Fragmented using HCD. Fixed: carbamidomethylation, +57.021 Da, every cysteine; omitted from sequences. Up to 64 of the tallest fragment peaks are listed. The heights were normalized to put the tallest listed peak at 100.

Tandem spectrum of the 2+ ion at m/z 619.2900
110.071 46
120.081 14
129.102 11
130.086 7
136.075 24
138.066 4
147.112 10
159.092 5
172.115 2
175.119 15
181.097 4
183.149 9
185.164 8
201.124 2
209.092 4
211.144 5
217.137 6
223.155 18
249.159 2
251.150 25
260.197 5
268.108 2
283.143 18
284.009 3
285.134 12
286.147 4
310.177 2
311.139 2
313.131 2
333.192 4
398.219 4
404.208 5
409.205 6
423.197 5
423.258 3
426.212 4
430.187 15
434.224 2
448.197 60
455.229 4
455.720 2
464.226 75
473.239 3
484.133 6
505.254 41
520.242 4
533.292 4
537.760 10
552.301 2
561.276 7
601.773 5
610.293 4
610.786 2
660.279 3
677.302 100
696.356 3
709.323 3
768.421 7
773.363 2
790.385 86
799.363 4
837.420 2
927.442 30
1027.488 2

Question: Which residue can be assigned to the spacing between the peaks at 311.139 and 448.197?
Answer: Gap 137.058: histidine (H), residue mass 137.059.

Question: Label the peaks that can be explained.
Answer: 110.071 imm H; 120.081 imm F; 136.075 imm Y; 175.119 y1; 223.155 internal-HL-CO; 251.150 internal-HL; 283.143 a2; 285.134 internal-FH; 286.147 y2-NH3; 311.139 b2; 398.219 internal-FHL; 423.197 internal-HLGD; 430.187 b3-H2O; 448.197 b3; 464.226 y8(2+); 505.254 y4; 537.760 y9(2+); 561.276 b4; 660.279 y6-NH3; 677.302 y6; 773.363 y7-NH3; 790.385 y7; 927.442 y8

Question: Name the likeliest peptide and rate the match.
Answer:
1. YFHLGDAMQR (0.99)

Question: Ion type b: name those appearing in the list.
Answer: b2, b3 and b4.

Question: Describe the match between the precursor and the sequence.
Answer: The error is -4.5 ppm, given a calculated m/z of 619.2928.